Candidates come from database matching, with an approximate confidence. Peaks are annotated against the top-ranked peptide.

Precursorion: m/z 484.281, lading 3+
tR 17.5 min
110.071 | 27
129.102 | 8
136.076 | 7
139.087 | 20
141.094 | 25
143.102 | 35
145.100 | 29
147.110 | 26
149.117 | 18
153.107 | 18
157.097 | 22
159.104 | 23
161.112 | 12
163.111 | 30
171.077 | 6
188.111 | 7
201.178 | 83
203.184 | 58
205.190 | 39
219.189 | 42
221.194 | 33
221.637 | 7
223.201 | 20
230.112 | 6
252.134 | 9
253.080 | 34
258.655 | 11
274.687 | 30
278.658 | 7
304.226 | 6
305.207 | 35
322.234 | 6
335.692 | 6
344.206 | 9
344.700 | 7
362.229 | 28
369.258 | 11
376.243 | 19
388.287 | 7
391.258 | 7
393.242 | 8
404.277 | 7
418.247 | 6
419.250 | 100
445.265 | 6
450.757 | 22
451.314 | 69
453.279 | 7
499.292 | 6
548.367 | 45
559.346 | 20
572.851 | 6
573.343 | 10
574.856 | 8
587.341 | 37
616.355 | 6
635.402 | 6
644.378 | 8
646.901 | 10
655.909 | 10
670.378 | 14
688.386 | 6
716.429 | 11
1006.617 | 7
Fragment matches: 451.314 y1 +K[+304.2054], 548.367 y2 +P, 274.687 y2++, 635.402 y3 +S, 362.229 b1 +[+304.2054]-G, 419.250 b2 +G, 587.341 b4 +PA, 688.386 b5 +T, 670.378 b5-H2O, 391.258 a2, 559.346 a4
Sequence: [+304.2054]-GGPATQSPK[+304.2054]
Chance of being right: 0.99
Theoretical neutral mass: 1449.8401 Da
Bond coverage: 7 of 8
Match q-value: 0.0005
Measured neutral mass: 1449.821 Da
Order taken from the database: P3-A4

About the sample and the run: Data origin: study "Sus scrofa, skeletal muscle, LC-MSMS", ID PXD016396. Organism: Sus scrofa domesticus. Conditions of this sample: run type: fraction series; strain: Duroc x Landrace x Large White crossbred; material: longissimus dorsi skeletal muscle; multiplexed diets: control (1.31% lysine), lysine deficiency (0.83% lysine), lysine rescue, pooled reference; fraction: 10. Digestion was done with trypsin. For these measurements the instrument was Orbitrap Fusion and fragmentation was done by HCD.